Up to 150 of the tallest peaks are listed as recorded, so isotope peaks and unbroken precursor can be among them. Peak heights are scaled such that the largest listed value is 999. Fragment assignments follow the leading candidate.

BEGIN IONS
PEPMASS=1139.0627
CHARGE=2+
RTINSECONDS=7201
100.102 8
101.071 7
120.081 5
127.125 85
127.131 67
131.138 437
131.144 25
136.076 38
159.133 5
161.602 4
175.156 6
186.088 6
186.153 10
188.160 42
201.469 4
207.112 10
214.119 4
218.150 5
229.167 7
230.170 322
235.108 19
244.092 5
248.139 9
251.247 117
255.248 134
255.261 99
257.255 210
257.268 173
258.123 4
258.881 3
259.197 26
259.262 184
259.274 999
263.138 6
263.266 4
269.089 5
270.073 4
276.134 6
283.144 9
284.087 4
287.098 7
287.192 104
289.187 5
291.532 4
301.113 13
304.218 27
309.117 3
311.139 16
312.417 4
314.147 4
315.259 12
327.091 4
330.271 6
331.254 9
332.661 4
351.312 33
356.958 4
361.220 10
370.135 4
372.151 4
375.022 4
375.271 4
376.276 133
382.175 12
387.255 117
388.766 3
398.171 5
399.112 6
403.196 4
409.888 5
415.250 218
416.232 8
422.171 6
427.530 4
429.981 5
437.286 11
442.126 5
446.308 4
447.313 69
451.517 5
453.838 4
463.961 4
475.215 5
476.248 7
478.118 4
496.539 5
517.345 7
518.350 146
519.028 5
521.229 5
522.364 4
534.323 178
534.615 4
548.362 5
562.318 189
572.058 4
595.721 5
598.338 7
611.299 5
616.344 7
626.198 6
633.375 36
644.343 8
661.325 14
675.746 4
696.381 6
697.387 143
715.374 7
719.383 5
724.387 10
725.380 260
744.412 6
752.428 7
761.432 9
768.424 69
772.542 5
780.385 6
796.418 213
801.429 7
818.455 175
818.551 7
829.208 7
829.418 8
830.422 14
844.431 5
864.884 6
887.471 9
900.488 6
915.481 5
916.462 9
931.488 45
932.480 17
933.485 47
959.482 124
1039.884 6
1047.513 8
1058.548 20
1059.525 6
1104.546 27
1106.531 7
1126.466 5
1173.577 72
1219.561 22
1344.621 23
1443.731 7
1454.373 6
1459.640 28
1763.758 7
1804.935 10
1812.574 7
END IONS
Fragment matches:
ion	m/z
y1	376.28
y2	447.31
y3	518.35
y4	633.38
y7	933.49
y9	1104.55
b1	287.19
b2	415.25
b3	562.32
b4	725.38
b5	796.42
b6	959.48
b7	1058.55
b8	1173.58
y4-NH3	616.34
y5-H2O	744.41
y6-H2O	801.43
y7-H2O	915.48
y7-NH3	916.46
a1	259.20
a2	387.26
a3	534.32
a4	697.39
a5	768.42
a6	931.49
YA-CO internal	207.11
YA internal	235.11
QF-CO internal	248.14
YV internal	263.14
QF internal	276.13
FY-CO internal	283.14
DGN internal	287.10
NGE internal	301.11
FY internal	311.14
FYA internal	382.18
YAY internal	398.17
imm. Q	101.07
imm. F	120.08
imm. Y	136.08
cleaved tag	230.17
reporter	127.13
reporter	127.13
reporter	131.14
reporter	131.14
Potential peptides: {"[+229.1629]-GQFYAYVDGNNGEDAAK[+229.1629]": "almost certain"}
Molecular formula: C95[13C]8H151N23[15N]2O33
Theoretical neutral mass: 2276.1115 Da
Mass error: -0.3 ppm
Share of listed intensity explained: 54%
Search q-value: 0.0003
From protein: Uncharacterized protein (MGAL_10B050746, A0A8B6G4M7)
Position in protein: 246-262
Organism: Mytilus galloprovincialis
Neutral mass: 2276.111 Da
Order taken from the database: G9-N10, N11-E13

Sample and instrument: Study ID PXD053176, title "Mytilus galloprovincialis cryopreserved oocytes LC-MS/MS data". Source species: Mytilus galloprovincialis. Sample conditions: material: oocytes; multiplexed conditions: seawater control, DMSO 1.5 M, ethylene glycol 1.5 M, each cryoprotectant with flash freezing or monitored slow freezing; fraction: 3. The proteins were cleaved with trypsin. Data acquired on LTQ Orbitrap Elite.